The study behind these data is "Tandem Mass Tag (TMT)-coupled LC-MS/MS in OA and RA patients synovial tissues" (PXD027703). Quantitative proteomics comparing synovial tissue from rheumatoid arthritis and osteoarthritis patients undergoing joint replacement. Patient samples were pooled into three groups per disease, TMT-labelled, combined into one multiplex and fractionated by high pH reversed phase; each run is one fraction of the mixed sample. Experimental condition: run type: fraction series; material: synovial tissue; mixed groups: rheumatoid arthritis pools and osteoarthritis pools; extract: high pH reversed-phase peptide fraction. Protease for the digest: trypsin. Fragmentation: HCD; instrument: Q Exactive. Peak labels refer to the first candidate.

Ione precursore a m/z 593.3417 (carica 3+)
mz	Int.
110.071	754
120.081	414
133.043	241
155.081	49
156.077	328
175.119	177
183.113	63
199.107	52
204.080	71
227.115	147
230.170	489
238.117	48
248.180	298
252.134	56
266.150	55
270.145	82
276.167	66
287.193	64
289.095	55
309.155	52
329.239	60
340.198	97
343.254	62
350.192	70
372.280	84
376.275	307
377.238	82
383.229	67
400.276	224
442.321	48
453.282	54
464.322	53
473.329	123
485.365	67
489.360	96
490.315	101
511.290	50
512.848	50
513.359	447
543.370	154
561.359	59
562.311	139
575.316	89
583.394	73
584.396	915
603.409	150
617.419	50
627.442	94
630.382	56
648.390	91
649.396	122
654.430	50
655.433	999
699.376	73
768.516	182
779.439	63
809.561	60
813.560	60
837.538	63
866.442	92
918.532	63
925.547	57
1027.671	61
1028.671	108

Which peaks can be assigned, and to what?
156.08 is y1 | 227.12 is y2 | 340.20 is y3 | 453.28 is y4 | 779.44 is y8 | 287.19 is b1 | 400.28 is b2 | 513.36 is b3 | 584.40 is b4 | 655.43 is b5 | 768.52 is b6 | 372.28 is a2 | 485.37 is a3 | 627.44 is a5 | 155.08 is internal-GP | 199.11 is internal-PT | 252.13 is internal-PTA-H2O | 270.15 is internal-PTA | 289.10 is internal-C(cam)AG | 383.23 is internal-PTAL | 110.07 is Imm-H | 133.04 is Imm-C(cam) | 230.17 is whole tag

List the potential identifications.
(tmt)-GLIAAIC(cam)AGPTALLAH
Probability: 99%

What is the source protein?
Parkinson disease protein 7 (PARK7, Q99497), residues 100 to 115.

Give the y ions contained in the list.
y1, y2, y3, y4 and y8.

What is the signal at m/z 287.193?
The ion b1 gives the peak at m/z 287.193; it corresponds to the first residue (G), charge 1+.